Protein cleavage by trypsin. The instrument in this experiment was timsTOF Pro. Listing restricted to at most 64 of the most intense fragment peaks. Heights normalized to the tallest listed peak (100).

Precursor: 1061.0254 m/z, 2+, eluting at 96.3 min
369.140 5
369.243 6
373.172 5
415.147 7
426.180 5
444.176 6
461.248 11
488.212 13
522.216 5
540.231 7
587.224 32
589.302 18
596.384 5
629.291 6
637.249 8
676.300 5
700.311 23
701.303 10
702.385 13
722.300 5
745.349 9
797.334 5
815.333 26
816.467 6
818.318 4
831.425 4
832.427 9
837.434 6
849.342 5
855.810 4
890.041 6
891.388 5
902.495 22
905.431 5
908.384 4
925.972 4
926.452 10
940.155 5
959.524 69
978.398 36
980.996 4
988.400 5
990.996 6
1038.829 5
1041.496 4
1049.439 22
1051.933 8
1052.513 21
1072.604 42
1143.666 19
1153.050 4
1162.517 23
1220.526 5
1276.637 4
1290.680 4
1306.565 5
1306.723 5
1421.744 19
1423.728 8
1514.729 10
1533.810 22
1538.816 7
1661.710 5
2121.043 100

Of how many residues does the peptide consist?
Length: 20 residues.

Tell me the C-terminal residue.
Lysine (K)

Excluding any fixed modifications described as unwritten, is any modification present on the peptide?
None to report.

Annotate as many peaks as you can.
- 461.248: y4
- 589.302: y5
- 702.385: y6
- 902.495: y8
- 959.524: y9
- 1072.604: y10
- 1143.666: y11
- 1306.723: y12
- 1421.744: y13
- 832.427: y15^2
- 587.224: b6
- 700.311: b7
- 815.333: b8
- 978.398: b9
- 1049.439: b10
- 1162.517: b11
- 1306.565: b13
- 980.996: y18-18^2
- 797.334: b8-18
- 1514.729: b15-18
- 1052.513: parent-17^2
- 2121.043: parent

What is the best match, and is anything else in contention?
AAEEGELDYALGSLIQWGAK - 99%